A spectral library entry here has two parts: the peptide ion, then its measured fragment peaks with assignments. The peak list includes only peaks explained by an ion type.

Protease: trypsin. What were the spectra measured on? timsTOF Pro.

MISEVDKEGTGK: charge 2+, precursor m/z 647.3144
217.135 [87] <a(2)>
298.135 [53] <internal SEV-H2O>
316.146 [42] <internal SEV>
332.164 [41] <b(3)>
362.197 [47] <y(4)>
417.218 [36] <y(8)^2>
431.173 [48] <internal SEVD>
443.193 [45] <b(4)-H2O>
481.736 [127] <y(9)^2>
491.239 [78] <y(5)>
516.246 [72] <y(10)-H2O^2>
525.253 [333] <y(10)^2>
572.783 [39] <y(11)-H2O^2>
581.794 [155] <y(11)^2>
619.332 [154] <y(6)>
638.311 [70] <prec-H2O^2>
638.816 [75] <prec-H2O^2 M+1>
716.353 [77] <y(7)-H2O>
734.361 [399] <y(7)>
833.428 [474] <y(8)>
932.427 [46] <b(8)>
962.471 [227] <y(9)>
1031.492 [156] <y(10)-H2O>
1032.470 [59] <y(10)-NH3>
1049.499 [999] <y(10)>
1090.503 [47] <b(10)>
1162.572 [83] <y(11)>
Probability: 99%